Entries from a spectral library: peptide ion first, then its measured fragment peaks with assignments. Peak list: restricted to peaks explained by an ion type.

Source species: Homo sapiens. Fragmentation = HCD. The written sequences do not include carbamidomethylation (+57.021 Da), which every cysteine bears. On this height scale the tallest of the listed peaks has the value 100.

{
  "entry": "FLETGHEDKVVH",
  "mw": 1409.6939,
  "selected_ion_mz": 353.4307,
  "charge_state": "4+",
  "mz": [110.072, 120.081, 156.077, 215.139, 233.144, 233.165, 237.134, 243.134, 255.145, 267.108, 296.134, 299.171, 432.222, 460.734, 482.307, 511.253, 566.774, 597.336, 708.367, 726.374],
  "intensity": [28, 100, 61, 13, 3, 18, 5, 4, 15, 2, 3, 2, 7, 5, 2, 5, 4, 3, 4, 3],
  "assignment": ["imm H", "imm F", "y1", "internal LE-CO", "y4-NH3^2", "a2", "y2-H2O", "internal LE", "y2", "internal HE", "internal TGH", "y5^2", "y7^2", "y8^2", "y4", "y9^2", "y10-H2O^2", "y5", "y6-H2O", "y6"]
}
ID confidence: 99%

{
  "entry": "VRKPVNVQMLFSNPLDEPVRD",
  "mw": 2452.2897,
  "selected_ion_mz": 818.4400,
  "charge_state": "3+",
  "mz": [120.082, 239.152, 256.179, 273.122, 290.149, 452.778, 461.290, 470.745, 486.272, 518.294, 526.811, 574.842, 580.399, 583.353, 597.304, 615.315, 656.888, 694.442, 730.344, 748.421, 757.427, 793.511, 812.770, 843.428, 921.572, 940.482, 1052.613, 1054.526, 1141.559, 1165.701, 1288.631, 1401.717, 1513.844, 1532.762],
  "intensity": [11, 7, 7, 9, 6, 7, 9, 36, 34, 8, 22, 7, 7, 21, 7, 42, 10, 8, 30, 8, 22, 9, 10, 13, 12, 100, 10, 24, 43, 11, 39, 11, 9, 6],
  "assignment": ["imm F", "b2-NH3", "b2", "y2-NH3", "y2", "b8-NH3^2", "b8^2", "y8^2", "y4", "b9-NH3^2", "b9^2", "b10-NH3^2", "b5", "b10^2", "y5-H2O", "y5", "b11^2", "b6", "y6", "b13-H2O^2", "b13^2", "b7", "p-NH3^3", "y7", "b8", "y8", "b9", "y9", "y10", "b10", "y11", "y12", "b13", "y13"]
}
ID confidence: 99%

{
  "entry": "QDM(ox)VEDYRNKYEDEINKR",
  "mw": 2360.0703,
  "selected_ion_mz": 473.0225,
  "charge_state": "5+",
  "mz": [175.119, 303.214, 374.102, 417.258, 443.227, 452.225, 469.418, 469.622, 530.341, 533.759, 543.276, 543.610, 581.623, 581.956, 624.637, 659.388, 716.260, 774.414],
  "intensity": [43, 23, 62, 100, 34, 32, 38, 14, 16, 40, 57, 71, 41, 52, 36, 14, 18, 18],
  "assignment": ["y1", "y2", "b3-NH3", "y3", "y7-H2O^2", "y7^2", "p-H2O^5", "p-NH3^5", "y4", "y8^2", "y12^3", "y12^3 13C", "y13^3", "y13^3 13C", "y14^3", "y5", "b6-H2O", "y6"]
}
ID confidence: 99%

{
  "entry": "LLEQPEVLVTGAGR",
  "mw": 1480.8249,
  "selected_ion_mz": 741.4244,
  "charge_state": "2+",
  "mz": [199.180, 227.175, 240.097, 258.107, 356.218, 461.248, 499.787, 554.809, 560.316, 673.400, 772.459, 901.508, 998.560, 1109.586, 1126.619, 1255.664],
  "intensity": [31, 27, 7, 9, 10, 11, 10, 7, 12, 14, 7, 5, 100, 6, 10, 12],
  "assignment": ["a2", "b2", "internal EQ-H2O", "internal EQ", "b3", "y5", "y10^2", "y11-H2O^2", "y6", "y7", "y8", "y9", "y10", "y11-NH3", "y11", "y12"]
}
ID confidence: 90%